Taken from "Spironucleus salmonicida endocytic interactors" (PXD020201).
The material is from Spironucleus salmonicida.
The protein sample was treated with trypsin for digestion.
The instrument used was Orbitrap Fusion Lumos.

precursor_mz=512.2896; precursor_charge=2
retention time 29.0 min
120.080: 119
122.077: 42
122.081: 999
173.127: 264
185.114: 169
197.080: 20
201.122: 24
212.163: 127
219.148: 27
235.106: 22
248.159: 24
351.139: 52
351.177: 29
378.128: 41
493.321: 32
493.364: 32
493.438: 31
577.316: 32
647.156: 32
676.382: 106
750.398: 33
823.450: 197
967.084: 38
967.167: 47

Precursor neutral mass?
1022.565 Da = 2 × (m/z − 1.00728).

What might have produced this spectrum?
SLFVDTLTK
Match confidence: 98%

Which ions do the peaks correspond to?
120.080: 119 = immonium F
122.077: 42 = ?
122.081: 999 = ?
173.127: 264 = a2
185.114: 169 = ?
197.080: 20 = ?
201.122: 24 = b2
212.163: 127 = ?
219.148: 27 = ?
235.106: 22 = ?
248.159: 24 = y2
351.139: 52 = ?
351.177: 29 = ?
378.128: 41 = ?
493.321: 32 = ?
493.364: 32 = ?
493.438: 31 = ?
577.316: 32 = y5
647.156: 32 = ?
676.382: 106 = y6
750.398: 33 = ?
823.450: 197 = y7
967.084: 38 = ?
967.167: 47 = ?